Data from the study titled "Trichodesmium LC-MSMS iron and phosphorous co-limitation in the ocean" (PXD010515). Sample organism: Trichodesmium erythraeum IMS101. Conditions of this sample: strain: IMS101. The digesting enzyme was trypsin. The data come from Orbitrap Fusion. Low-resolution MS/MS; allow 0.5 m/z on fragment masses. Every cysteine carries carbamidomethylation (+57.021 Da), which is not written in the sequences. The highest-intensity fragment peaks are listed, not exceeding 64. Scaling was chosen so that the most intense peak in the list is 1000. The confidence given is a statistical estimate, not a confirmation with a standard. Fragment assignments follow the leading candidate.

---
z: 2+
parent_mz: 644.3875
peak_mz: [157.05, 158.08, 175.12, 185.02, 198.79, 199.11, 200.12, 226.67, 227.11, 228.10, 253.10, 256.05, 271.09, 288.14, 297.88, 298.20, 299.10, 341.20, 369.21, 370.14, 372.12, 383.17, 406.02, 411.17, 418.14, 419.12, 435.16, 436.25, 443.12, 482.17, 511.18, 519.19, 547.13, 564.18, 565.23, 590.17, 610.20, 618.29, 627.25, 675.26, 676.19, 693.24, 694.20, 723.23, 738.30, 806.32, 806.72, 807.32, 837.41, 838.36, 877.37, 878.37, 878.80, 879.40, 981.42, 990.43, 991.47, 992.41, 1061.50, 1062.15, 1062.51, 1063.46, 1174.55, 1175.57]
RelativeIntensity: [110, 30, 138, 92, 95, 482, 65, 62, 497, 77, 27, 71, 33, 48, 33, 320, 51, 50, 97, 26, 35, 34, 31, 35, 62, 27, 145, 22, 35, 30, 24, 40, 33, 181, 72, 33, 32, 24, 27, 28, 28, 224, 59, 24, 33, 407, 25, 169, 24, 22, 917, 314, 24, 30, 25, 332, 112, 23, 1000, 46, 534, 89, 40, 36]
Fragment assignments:
| m/z | ion |
|---|---|
| 157.05 | y1-H2O |
| 175.12 | y1 |
| 199.11 | a2 |
| 227.11 | b2 |
| 271.09 | y2-NH3 |
| 288.14 | y2 |
| 298.20 | b3 |
| 383.17 | a4 |
| 411.17 | b4 |
| 418.14 | y3-NH3 |
| 435.16 | y3 |
| 436.25 | y3 isotope |
| 482.17 | b5 |
| 547.13 | y4-NH3 |
| 564.18 | y4 |
| 565.23 | y4 isotope |
| 675.26 | y5-H2O |
| 676.19 | y5-NH3 |
| 693.24 | y5 |
| 694.20 | y5 isotope |
| 806.32 | y6 |
| 877.37 | y7 |
| 878.37 | y7 isotope |
| 990.43 | y8 |
| 991.47 | y8 isotope |
| 1061.50 | y9 |
| 1174.55 | y10 |
| 1175.57 | y10 isotope |
ID: LIAIALEEFIR, 0.99
Modified residues: none; Error: +0.5 ppm; Bonds covered: 10 of 10; Residues the ladder does not order: none